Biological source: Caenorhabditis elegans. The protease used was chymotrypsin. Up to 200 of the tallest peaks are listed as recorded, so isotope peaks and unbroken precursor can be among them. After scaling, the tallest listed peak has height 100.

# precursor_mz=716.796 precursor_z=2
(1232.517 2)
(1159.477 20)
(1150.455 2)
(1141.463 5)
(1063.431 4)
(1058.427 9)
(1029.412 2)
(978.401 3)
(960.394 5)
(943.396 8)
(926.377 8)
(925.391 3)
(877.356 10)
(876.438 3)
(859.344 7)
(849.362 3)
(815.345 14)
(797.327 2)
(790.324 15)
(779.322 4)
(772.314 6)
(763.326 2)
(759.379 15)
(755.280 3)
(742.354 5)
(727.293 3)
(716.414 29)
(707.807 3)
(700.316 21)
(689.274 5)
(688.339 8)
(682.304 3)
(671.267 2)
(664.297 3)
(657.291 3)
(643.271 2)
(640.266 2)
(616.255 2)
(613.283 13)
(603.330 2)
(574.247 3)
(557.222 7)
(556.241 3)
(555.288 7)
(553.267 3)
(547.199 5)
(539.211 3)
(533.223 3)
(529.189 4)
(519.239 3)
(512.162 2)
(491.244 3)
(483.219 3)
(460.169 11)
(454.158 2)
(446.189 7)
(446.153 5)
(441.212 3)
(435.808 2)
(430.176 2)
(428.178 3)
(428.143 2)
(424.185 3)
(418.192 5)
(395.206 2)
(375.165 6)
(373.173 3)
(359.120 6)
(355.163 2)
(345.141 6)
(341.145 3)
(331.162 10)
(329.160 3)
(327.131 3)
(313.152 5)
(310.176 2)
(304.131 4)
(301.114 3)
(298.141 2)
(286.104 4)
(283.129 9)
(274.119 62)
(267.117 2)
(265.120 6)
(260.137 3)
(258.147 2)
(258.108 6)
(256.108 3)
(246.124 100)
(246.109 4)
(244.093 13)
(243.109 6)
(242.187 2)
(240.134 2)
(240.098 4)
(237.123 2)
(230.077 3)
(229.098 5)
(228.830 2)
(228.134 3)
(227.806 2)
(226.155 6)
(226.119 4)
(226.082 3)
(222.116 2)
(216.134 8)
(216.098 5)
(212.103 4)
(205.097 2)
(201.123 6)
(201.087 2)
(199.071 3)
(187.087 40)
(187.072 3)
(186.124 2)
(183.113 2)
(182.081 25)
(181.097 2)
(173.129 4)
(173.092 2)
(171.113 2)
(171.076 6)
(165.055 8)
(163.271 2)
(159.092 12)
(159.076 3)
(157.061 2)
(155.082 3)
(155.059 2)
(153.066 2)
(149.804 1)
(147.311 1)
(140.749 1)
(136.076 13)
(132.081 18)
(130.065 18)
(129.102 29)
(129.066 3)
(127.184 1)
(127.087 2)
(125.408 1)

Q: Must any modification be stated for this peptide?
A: None to report.

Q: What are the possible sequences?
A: SWTDQDSKDSTY - 99%

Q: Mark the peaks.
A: immonium Y 136.08, immonium W 159.09, y1 182.08, int. DQ-CO 216.10, int. SK 216.13, int. DQ 244.09, a2 246.12, b2-H2O 256.11, y2-H2O 265.12, b2 274.12, y2 283.13, int. DSK-H2O 313.15, int. TDQ-H2O 327.13, int. DSK 331.16, int. TDQ 345.14, int. DQD 359.12, b3 375.17, int. SKDS 418.19, int. DQDS 446.15, int. DSKD 446.19, int. TDQD 460.17, y5 613.28, y6-H2O 682.30, y6 700.32, y7-H2O 797.33, y7 815.35, y8-H2O 925.39, y8-NH3 926.38, y8 943.40, y9 1058.43, b9 1063.43, y10-H2O 1141.46, b10 1150.46, y10 1159.48